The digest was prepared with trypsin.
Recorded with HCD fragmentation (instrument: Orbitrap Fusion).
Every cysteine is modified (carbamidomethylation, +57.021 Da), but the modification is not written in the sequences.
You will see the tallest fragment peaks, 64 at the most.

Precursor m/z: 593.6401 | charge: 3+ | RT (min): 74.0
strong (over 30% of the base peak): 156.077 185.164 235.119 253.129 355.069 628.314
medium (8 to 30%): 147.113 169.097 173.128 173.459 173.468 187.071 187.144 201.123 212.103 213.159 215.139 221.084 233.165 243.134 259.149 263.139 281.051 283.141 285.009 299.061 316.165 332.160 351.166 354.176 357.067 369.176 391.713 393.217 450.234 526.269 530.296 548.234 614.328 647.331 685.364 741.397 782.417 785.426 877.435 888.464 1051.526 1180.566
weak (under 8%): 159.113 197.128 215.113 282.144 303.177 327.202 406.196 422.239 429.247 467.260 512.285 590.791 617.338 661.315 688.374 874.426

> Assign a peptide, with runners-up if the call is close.
EGLSVLEYFISTHGAR (99%)

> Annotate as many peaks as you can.
628.314,y6
741.397,y7
888.464,y8
1051.526,y9
647.331,y11++
526.269,y9++
369.176,b4-H2O
187.071,b2
1180.566,y10
590.791,y10++
282.144,b3-H2O
303.177,y3